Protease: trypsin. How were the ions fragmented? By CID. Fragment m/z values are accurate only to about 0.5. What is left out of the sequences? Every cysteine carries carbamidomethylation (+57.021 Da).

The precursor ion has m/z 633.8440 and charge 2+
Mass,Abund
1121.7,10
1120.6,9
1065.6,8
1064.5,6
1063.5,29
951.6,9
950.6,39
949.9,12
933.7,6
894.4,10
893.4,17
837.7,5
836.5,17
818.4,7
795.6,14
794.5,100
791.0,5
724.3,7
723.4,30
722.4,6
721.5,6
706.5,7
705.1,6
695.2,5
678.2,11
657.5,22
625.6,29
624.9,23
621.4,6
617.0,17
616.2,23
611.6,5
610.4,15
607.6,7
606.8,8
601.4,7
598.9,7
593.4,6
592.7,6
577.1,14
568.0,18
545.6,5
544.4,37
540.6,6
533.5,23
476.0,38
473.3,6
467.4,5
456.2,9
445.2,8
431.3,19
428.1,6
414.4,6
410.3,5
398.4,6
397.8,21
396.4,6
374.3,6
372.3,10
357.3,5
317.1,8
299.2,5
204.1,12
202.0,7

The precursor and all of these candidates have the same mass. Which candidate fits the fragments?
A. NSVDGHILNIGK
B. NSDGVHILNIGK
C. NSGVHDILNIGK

B fits best. Compare the matched b and y ions: 19 for A, 21 for B and 16 for C.

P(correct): 99%
Ions assigned: y2 at 204.1; y4 at 431.3; y5 at 544.4; y6 at 657.5; y7 at 794.5; y7++ at 397.8; y8 at 893.4; y9 at 950.6; y10 at 1065.6; y10++ at 533.5; y11++ at 577.1; b2 at 202.0; b3 at 317.1; b4 at 374.3; b5 at 473.3; b6 at 610.4; b7 at 723.4; b8 at 836.5; b10 at 1063.5; b11 at 1120.6; y4-NH3 at 414.4; y11-H2O++ at 568.0; b4-NH3 at 357.3; b5-NH3 at 456.2; b6-NH3 at 593.4; b7-NH3 at 706.5; b8-H2O at 818.4; a5 at 445.2; y9++ or b9++ at 476.0; prec-H2O++ at 624.9; y5 isotope at 545.6; b6 isotope at 611.6; b7 isotope at 724.3; y7 isotope at 795.6; b8 isotope at 837.7; y8 isotope at 894.4; y9 isotope at 951.6; b10 isotope at 1064.5